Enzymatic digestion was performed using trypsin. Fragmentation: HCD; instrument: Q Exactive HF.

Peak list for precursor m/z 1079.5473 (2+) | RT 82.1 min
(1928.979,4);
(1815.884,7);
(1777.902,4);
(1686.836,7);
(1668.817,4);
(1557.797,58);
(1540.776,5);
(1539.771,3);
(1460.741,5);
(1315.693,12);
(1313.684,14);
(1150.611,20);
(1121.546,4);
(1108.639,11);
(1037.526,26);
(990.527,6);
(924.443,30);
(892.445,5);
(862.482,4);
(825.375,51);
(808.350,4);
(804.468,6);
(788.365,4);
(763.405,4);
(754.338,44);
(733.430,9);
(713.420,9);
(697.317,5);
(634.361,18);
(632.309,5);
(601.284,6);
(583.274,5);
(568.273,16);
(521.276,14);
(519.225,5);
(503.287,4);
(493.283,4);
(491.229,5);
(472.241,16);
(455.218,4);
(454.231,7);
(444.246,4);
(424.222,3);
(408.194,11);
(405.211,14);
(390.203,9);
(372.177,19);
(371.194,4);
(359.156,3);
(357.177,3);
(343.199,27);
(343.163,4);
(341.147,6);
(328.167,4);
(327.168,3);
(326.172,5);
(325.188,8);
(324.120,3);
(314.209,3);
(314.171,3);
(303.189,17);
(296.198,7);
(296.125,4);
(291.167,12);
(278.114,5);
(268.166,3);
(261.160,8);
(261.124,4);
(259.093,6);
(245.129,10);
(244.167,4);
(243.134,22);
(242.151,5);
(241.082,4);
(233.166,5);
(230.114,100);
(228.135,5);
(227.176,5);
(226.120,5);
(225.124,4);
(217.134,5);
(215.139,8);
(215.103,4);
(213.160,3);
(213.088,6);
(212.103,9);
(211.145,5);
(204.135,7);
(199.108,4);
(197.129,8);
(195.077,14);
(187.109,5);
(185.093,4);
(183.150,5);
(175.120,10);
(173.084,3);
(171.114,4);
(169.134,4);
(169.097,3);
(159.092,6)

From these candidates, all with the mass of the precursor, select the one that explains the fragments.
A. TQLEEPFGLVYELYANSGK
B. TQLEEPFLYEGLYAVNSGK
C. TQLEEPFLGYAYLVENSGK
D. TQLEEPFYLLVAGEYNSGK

D, TQLEEPFYLLVAGEYNSGK.

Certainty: 99%
What each peak is:
  230.114 b2
  1557.797 y14
  825.375 y8
  754.338 y7
  924.443 y9
  343.199 b3
  1037.526 y10
  243.134 LE internal
  1150.611 y11
  372.177 LEE internal
  634.361 PFYLL internal
  568.273 y5
  472.241 b4
  521.276 PFYL internal
  405.211 y4
  1313.684 y12
  1315.693 b11-18
  291.167 y3
  408.194 PFY internal
  245.129 PF internal
  733.430 PFYLLV internal
  212.103 b2-18
  215.139 LE-28 internal
  325.188 b3-18
  1815.884 y16
  1686.836 y15
  204.135 y2
  454.231 b4-18
  259.093 EE internal
  601.284 b5
  213.088 b2-17
  1460.741 y13
  217.134 PF-28 internal
  187.109 y2-17
  227.176 LL internal
  583.274 b5-18
  228.135 VAG internal
  326.172 b3-17
  242.151 QL internal
  1540.776 y14-17
  697.317 y6
  278.114 YN internal
  1928.979 y17
  444.246 a4
  1121.546 b9
  371.194 QLE internal
  241.082 EE-18 internal
  225.124 LE-18 internal
  808.350 y8-17
  171.114 VA internal
  1668.817 y15-18
  455.218 b4-17
  213.160 LV internal
  357.177 VAGE internal
  424.222 FYL internal